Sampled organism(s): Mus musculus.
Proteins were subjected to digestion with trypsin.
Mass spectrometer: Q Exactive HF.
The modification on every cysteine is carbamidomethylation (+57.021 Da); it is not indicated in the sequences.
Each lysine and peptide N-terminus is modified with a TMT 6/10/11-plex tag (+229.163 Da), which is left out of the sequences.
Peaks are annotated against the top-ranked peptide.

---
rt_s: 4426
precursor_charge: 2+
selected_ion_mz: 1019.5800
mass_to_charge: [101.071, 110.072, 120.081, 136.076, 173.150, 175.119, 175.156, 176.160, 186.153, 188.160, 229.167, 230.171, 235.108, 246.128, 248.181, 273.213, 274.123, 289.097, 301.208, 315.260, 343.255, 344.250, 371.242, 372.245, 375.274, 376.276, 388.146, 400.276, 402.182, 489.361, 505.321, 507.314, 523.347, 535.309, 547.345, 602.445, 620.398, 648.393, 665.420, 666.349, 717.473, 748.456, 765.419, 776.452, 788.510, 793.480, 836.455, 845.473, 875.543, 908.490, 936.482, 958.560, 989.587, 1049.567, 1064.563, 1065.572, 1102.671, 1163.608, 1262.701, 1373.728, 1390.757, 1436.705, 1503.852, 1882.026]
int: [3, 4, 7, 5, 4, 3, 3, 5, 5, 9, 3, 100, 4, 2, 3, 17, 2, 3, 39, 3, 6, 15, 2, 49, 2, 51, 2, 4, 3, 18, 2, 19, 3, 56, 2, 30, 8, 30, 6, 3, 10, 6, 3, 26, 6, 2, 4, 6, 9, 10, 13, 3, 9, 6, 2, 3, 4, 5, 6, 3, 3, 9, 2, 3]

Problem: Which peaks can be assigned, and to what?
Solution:
376.276 y1 +K
489.361 y2 +L
602.445 y3 +L
717.473 y4 +D
788.510 y5 +A
875.543 y6 +S
989.587 y7 +N
1102.671 y8 +L
1262.701 y9 +C
1390.757 y10 +Q
1503.852 y11 +L
301.208 b1 +A
372.245 b2 +A
535.309 b3 +Y
648.393 b4 +L
776.452 b5 +Q
936.482 b6 +C
1049.567 b7 +L
1163.608 b8 +N
1436.705 b11 +SAD
1373.728 y10-NH3
273.213 a1
344.250 a2
507.314 a3
620.398 a4
748.456 a5
908.490 a6
235.108 AY internal
246.128 CL-CO internal
274.123 CL internal
289.097 QC internal
388.146 NSAD internal
402.182 LQC internal
101.071 imm Q
136.076 imm Y
230.171 whole tag

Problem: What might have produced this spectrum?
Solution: AAYLQCLNSADLLK
Match probability: 99%

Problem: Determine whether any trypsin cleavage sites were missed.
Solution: The peptide contains none.

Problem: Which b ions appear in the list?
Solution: b1, b2, b3, b4, b5, b6, b7, b8 and b11.

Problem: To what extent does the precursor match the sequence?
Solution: Expected m/z 1019.5740; deviation +5.9 ppm.

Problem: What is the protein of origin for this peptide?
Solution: Myosin-8 (Myh8, P13542), residues 387 to 400.